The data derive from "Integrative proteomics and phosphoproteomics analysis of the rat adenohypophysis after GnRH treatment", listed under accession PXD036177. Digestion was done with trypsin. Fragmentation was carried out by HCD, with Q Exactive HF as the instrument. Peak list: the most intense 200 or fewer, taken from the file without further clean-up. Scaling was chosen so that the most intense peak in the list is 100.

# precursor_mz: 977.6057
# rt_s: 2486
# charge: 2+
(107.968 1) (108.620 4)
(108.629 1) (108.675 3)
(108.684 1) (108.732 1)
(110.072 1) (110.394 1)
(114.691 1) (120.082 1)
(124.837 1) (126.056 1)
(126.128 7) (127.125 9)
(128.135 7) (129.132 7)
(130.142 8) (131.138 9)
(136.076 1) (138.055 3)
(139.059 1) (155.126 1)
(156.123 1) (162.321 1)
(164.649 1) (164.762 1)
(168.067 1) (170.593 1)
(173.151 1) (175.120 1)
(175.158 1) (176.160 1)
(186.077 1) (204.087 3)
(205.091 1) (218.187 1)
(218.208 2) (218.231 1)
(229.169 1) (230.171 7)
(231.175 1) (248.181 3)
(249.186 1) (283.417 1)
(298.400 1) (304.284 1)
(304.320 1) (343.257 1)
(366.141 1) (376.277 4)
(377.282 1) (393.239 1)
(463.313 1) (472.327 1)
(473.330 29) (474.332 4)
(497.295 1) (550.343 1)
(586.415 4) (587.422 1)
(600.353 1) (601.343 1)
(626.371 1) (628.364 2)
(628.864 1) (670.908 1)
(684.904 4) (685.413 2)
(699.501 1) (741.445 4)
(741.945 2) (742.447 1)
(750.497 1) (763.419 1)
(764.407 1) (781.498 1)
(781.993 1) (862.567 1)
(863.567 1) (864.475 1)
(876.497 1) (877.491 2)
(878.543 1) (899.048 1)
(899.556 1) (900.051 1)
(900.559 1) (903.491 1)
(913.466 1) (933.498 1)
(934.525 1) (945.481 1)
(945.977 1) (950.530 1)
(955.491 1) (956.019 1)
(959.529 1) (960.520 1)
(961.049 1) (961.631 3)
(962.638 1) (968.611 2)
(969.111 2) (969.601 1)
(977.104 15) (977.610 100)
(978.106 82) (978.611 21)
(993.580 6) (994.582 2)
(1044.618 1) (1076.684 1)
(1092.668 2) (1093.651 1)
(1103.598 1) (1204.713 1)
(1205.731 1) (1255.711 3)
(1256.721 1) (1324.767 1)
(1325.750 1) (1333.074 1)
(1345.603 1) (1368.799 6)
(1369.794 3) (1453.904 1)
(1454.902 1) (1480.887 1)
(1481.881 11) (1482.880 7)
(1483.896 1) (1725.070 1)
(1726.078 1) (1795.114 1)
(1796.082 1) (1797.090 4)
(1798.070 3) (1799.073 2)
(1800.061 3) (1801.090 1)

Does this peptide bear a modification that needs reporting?
Yes. Modification(s): a TMT 6/10/11-plex tag on the N-terminus, a TMT 6/10/11-plex tag on K2 and a TMT 6/10/11-plex tag on K10.

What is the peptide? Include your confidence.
{"(+229.16)-YK(+229.16)QDVYLLPK(+229.16)": "almost certain, 99%"}

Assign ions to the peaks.
376.28 = y1, 473.33 = y2, 586.42 = y3, 699.50 = y4, 862.57 = y5, 961.63 = y6, 1204.71 = y8, 781.50 = y9++, 393.24 = b1, 750.50 = b2, 878.54 = b3, 993.58 = b4, 1255.71 = b6, 628.36 = b6++, 1368.80 = b7, 684.90 = b7++, 1481.88 = b8, 741.45 = b8++, 968.61 = prec-H2O++, 977.61 = prec++, 136.08 = Y immonium, 230.17 = cleaved tag, 126.13 = tag reporter, 127.13 = tag reporter, 128.14 = tag reporter, 129.13 = tag reporter, 130.14 = tag reporter, 131.14 = tag reporter, 231.18 = cleaved tag 13C, 377.28 = y1 13C, 474.33 = y2 13C, 587.42 = y3 13C, 628.86 = b6++ 13C, 741.95 = b8++ 13C, 742.45 = b8++ 13C2, 781.99 = y9++ 13C, 863.57 = y5 13C, 962.64 = y6 13C, 969.11 = prec-H2O++ 13C, 978.11 = prec++ 13C, 978.61 = prec++ 13C2, 994.58 = b4 13C, 1256.72 = b6 13C, 1369.79 = b7 13C, 1482.88 = b8 13C, 1483.90 = b8 13C2